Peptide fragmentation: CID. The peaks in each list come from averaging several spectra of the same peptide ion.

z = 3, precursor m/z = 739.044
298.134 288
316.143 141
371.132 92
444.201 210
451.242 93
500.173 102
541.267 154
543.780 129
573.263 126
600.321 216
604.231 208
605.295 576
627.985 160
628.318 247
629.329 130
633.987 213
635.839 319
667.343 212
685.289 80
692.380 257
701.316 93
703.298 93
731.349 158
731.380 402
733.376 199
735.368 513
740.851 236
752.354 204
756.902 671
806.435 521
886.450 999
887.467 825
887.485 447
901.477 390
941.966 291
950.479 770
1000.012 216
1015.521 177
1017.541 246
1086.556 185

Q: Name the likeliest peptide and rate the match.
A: DTVQC(cam)VELAIANPAKPGEFR [confident, 99%]

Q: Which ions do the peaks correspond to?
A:
b3-18	298.134
b3	316.143
b4	444.201
y8^2+	451.242
y10^2+	543.780
y11^2+	600.321
b5	604.231
y5	605.295
y17^3+	633.987
y12^2+	635.839
b6-18	685.289
y13^2+	692.380
b6	703.298
y14^2+	756.902
y15^2+	806.435
y16^2+	886.450
y8	901.477
y17-17^2+	941.966
y17^2+	950.479
y18^2+	1000.012
y9	1015.521
y10	1086.556